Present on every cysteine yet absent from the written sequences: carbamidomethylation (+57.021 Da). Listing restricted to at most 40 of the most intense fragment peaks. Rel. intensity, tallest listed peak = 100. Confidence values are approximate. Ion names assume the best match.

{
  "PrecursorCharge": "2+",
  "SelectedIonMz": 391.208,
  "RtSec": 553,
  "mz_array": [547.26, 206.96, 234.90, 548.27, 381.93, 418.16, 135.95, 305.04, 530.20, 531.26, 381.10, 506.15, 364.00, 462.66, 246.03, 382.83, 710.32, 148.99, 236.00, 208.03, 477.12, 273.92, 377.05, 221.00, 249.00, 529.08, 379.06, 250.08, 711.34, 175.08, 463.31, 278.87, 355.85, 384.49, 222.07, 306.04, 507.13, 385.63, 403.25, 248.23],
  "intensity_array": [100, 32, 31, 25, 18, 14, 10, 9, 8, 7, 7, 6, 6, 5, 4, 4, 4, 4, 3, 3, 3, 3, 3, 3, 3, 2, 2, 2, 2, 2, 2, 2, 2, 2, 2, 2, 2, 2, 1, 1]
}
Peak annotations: {"305.04": "y3 +GTK", "418.16": "y4 +L", "547.26": "y5 +E", "710.32": "y6 +Y", "234.90": "b2 +AY", "364.00": "b3 +E", "477.12": "b4 +L", "530.20": "y5-NH3", "206.96": "a2", "506.15": "a5", "381.93": "precursor-H2O++", "135.95": "imm(Y)", "548.27": "y5 M+1", "711.34": "y6 M+1"}
Suggested sequence: AYELGTK
Match confidence: weak
Competing matches: AYEIGTK - weak
Precursor neutral mass: 780.401 Da

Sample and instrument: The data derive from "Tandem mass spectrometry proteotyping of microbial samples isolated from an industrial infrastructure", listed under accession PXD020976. Protease: trypsin. Data were collected on LTQ Orbitrap. Fragment m/z values are accurate only to about 0.5.